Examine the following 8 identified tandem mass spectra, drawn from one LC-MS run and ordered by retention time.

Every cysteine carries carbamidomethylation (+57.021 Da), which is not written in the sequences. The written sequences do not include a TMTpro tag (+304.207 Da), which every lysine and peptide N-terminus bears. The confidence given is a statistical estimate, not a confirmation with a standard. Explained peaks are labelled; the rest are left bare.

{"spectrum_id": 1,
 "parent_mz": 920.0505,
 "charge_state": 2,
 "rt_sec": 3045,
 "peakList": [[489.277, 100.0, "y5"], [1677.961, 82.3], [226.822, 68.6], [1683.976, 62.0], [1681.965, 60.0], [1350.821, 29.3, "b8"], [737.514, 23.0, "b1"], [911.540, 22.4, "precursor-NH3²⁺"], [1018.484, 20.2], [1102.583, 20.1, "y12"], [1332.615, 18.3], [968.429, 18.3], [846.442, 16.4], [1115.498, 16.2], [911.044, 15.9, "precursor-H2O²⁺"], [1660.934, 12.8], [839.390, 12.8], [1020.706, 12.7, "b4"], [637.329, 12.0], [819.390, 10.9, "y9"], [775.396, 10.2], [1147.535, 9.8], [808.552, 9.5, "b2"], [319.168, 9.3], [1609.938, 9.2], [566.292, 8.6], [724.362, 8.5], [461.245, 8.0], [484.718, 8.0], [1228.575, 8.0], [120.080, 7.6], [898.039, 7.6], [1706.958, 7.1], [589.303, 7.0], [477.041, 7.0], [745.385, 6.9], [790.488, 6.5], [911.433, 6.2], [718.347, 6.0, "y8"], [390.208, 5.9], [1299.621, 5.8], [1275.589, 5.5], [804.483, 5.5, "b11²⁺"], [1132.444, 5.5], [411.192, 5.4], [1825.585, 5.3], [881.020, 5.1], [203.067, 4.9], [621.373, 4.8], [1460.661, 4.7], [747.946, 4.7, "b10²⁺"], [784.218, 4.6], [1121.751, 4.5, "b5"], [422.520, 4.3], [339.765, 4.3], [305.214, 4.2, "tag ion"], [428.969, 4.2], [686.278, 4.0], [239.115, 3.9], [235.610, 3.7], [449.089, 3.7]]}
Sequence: KALVTGGDSGIGR, probability 0.99
PTMs: only the fixed ones
Probable second peptide in the scan: GM(ox)GASDEFIAQGQEGDASVQAGGTR/3 at m/z 920.43, with y4 390.208, y5 461.245, b3 566.292, y6 589.303, b4 637.329, b5 724.362, b6 839.390, y9 846.442, b7 968.429, y11 1018.484, b8 1115.498, y12 1147.535, b9 1228.575, y13 1275.589, b10 1299.621, y14 1332.615, y15 1460.661

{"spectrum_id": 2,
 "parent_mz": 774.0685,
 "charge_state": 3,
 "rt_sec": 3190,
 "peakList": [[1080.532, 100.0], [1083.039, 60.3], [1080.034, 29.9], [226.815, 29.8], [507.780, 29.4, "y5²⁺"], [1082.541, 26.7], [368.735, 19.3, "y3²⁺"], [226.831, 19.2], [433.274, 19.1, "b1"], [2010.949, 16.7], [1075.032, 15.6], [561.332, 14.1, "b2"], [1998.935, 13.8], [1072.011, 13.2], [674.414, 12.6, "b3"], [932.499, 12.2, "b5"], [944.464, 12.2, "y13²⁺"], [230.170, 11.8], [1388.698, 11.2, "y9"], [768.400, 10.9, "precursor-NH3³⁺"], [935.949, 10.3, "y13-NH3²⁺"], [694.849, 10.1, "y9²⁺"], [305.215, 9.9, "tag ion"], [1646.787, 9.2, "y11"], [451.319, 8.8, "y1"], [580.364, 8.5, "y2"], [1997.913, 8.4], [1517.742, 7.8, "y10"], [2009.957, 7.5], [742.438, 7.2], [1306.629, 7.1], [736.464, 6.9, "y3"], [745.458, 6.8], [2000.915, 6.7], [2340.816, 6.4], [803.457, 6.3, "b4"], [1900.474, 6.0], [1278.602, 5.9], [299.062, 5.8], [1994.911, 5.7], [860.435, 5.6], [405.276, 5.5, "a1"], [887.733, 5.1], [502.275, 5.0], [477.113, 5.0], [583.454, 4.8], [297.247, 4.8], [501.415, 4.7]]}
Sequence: QQIEEATSDYDREK, probability 0.99
PTMs: only the fixed ones

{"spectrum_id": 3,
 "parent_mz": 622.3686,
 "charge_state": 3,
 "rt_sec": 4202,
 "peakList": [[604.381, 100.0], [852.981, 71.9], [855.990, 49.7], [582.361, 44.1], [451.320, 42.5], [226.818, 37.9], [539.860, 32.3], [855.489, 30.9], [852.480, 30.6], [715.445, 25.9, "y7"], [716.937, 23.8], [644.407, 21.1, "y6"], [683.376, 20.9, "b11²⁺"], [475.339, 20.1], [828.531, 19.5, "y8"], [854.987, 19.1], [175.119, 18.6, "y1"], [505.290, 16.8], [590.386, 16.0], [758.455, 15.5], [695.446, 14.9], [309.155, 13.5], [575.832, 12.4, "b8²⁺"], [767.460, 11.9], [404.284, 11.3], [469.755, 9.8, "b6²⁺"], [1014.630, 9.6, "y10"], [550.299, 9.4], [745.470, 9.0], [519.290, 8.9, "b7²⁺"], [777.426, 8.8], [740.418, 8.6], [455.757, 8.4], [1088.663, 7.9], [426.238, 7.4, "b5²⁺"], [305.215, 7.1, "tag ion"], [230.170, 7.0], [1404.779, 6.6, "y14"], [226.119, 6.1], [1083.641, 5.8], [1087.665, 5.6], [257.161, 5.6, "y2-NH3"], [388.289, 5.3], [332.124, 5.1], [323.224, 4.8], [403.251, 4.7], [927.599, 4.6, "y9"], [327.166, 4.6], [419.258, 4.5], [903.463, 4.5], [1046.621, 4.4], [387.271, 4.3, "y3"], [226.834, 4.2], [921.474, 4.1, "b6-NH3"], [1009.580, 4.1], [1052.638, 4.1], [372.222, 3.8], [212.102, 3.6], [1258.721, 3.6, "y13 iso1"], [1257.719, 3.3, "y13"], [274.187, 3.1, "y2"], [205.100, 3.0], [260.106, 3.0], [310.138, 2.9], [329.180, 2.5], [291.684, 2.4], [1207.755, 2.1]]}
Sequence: RFGGESVLAGSIIVR, probability 0.99
PTMs: only the fixed ones

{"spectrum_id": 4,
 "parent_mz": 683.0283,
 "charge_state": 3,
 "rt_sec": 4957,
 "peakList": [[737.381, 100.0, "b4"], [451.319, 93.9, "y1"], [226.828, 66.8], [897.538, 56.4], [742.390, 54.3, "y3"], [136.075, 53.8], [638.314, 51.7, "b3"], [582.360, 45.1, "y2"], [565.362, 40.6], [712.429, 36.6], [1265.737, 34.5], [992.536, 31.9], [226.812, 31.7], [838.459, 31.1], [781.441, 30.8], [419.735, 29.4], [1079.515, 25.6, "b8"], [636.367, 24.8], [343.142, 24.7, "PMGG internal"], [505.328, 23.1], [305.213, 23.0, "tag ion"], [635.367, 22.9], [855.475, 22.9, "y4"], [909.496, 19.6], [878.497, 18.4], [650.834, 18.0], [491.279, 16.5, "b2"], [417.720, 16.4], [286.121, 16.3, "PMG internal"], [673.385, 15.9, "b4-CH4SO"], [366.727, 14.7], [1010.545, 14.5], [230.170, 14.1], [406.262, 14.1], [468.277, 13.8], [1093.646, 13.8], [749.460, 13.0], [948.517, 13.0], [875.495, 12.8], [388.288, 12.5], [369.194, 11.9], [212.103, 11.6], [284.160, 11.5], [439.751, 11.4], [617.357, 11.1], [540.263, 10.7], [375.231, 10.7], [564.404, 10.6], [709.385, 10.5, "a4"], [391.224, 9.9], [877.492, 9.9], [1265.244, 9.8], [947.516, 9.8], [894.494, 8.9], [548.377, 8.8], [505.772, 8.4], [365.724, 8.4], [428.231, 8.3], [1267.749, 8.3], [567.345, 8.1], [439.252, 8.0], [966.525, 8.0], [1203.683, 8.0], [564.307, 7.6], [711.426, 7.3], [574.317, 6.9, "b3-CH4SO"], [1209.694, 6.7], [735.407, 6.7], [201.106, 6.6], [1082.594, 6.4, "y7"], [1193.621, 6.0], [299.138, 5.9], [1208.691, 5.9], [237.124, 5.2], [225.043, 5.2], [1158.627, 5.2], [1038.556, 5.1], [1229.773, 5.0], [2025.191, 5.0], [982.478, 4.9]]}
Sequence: DAM(ox)VPMGGLLCMK, probability 0.99
PTMs: oxidation on M3
Probable second peptide in the scan: YVDVGATYYFNK/3 at m/z 683.37, with y2 565.362, b2 567.345, y3 712.429, b4 781.441, b5 838.459, y4 875.495, b6 909.496, b7 1010.545, y5 1038.556

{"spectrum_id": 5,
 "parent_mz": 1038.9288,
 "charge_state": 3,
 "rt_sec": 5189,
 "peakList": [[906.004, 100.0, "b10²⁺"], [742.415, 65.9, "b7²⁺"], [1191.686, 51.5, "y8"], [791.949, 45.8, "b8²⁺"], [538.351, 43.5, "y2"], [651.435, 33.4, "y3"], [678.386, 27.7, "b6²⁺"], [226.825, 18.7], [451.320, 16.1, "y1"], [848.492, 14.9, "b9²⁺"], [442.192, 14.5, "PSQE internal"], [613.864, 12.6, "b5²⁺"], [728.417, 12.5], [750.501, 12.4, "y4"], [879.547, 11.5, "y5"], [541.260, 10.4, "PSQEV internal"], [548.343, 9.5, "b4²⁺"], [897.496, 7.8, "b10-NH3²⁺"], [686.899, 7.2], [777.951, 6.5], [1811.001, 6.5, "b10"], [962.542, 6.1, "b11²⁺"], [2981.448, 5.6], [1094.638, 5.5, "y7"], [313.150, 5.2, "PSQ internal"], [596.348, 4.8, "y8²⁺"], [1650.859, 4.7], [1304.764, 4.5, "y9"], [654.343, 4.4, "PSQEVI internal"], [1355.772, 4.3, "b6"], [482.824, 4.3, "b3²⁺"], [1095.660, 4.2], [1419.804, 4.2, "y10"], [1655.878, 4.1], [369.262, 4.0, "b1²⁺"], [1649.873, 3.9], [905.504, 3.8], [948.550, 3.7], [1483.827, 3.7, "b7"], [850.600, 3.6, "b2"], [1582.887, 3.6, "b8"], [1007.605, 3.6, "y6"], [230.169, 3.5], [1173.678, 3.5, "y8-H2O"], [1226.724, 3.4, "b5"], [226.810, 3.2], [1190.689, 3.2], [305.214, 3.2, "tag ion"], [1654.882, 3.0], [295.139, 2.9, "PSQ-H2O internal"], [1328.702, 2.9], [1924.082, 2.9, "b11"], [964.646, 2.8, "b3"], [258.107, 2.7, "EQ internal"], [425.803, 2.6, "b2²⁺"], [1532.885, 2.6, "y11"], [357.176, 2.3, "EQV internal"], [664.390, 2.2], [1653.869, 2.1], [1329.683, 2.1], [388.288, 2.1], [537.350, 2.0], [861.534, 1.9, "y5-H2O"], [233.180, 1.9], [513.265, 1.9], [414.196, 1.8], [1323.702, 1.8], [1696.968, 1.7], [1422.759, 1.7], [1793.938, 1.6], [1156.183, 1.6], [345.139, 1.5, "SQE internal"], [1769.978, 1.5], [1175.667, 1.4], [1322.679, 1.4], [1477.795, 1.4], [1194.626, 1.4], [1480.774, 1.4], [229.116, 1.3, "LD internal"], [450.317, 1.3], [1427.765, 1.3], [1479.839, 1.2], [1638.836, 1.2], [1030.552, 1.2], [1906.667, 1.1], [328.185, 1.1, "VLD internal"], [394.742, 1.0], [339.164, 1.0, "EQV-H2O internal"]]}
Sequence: KINMMEQVLDIPSQEVISK, probability 0.99
PTMs: only the fixed ones

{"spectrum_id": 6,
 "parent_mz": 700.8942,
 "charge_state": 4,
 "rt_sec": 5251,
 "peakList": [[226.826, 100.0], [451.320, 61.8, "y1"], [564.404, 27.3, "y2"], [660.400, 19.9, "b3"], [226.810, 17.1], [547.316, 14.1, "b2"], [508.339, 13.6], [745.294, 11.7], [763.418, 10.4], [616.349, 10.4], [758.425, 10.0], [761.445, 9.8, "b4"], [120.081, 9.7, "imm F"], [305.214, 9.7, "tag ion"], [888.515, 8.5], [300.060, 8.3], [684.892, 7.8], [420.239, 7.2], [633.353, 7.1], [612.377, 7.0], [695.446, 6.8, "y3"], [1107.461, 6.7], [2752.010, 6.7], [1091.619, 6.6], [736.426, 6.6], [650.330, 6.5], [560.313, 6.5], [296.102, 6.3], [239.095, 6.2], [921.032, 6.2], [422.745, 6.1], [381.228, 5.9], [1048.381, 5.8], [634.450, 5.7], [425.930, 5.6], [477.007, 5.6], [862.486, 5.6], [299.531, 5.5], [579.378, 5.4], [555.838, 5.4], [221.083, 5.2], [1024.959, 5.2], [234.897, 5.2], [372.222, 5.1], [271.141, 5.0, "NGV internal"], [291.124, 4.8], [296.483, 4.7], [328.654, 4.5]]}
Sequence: NQLTTQQLINGVAGTDFMLK, probability 0.90
PTMs: only the fixed ones

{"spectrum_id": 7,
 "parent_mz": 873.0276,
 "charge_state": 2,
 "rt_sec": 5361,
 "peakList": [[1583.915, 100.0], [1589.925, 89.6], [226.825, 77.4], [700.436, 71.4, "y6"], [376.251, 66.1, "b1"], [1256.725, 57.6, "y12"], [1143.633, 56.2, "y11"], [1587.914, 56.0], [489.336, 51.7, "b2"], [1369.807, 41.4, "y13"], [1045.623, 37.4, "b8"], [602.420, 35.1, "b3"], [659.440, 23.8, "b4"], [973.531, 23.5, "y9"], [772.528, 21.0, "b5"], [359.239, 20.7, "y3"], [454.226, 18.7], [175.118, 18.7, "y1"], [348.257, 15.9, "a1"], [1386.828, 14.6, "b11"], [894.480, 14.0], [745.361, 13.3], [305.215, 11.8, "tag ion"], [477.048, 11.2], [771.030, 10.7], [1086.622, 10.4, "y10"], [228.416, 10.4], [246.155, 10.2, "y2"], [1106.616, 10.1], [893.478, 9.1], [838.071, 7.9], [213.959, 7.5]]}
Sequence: AILGLGTDIVEIAR, probability 0.99
PTMs: only the fixed ones

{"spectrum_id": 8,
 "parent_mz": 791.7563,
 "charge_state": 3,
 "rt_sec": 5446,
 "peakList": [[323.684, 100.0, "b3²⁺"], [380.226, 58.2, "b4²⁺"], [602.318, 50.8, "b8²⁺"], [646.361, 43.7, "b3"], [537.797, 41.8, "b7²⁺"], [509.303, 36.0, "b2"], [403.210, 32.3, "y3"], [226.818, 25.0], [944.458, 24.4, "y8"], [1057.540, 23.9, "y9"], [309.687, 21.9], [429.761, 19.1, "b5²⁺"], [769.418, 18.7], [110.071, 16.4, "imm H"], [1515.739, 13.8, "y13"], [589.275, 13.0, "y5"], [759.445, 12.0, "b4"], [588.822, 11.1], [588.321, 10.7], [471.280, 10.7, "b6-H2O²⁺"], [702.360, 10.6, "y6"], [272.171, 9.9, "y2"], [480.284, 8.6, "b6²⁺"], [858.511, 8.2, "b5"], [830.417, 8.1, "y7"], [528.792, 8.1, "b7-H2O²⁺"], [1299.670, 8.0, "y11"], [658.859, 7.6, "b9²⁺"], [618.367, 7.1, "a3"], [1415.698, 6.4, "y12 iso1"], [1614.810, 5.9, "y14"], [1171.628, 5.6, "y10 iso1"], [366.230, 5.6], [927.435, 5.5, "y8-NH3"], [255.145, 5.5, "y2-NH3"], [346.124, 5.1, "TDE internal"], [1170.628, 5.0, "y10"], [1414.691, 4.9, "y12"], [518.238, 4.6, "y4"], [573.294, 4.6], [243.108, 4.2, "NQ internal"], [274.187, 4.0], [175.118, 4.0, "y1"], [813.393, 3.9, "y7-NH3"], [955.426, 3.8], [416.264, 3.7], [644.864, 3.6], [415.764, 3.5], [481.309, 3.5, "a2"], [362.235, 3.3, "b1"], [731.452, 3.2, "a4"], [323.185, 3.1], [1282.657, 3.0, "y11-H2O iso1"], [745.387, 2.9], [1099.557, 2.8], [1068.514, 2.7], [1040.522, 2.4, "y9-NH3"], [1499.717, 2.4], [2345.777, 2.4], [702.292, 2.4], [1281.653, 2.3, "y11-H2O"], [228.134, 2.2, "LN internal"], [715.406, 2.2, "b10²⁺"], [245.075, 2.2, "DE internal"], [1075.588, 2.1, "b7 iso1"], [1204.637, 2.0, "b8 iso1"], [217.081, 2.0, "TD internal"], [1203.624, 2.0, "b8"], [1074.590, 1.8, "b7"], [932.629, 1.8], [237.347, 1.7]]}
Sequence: GFHLVTDEILNQLADMPR, probability 0.99
PTMs: only the fixed ones

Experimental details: Digestion of the proteins employed trypsin. The measurements were made on Orbitrap Fusion Lumos.